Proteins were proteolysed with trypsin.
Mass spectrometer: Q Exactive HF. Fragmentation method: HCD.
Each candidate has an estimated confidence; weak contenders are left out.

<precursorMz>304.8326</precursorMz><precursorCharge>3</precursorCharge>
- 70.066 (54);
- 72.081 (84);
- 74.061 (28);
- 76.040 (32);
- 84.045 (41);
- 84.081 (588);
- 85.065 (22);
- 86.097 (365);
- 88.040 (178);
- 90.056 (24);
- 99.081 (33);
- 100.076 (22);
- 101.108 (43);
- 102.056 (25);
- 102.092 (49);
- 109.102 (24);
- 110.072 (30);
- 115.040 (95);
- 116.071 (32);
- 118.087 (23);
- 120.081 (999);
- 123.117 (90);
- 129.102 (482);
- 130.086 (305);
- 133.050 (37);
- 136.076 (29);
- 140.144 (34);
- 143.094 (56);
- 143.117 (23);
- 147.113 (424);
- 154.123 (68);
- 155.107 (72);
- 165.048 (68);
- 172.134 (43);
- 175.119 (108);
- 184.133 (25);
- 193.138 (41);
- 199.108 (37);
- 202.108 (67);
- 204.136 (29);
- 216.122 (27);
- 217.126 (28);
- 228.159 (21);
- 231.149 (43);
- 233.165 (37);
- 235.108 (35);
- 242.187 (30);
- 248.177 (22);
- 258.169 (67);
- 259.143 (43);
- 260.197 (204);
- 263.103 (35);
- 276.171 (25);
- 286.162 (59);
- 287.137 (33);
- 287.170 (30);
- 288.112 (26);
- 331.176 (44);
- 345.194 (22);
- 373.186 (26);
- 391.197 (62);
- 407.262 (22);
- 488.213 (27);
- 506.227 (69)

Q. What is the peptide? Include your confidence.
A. KFDDFLK
Confidence: probable

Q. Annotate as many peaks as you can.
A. 74.061 (y(1)^2), 84.081 (Imm-K-17), 86.097 (Imm-L/I), 88.040 (Imm-D), 101.108 (a(1)), 120.081 (Imm-F), 129.102 (y(1)-18), 130.086 (y(1)-17), 147.113 (y(1)), 204.136 (y(3)^2), 235.108 (internal FD-28), 242.187 (y(2)-18), 248.177 (a(2)), 259.143 (b(2)-17), 260.197 (y(2)), 263.103 (internal FD), 276.171 (b(2)), 373.186 (b(3)-18), 391.197 (b(3)), 407.262 (y(3)), 488.213 (b(4)-18), 506.227 (b(4))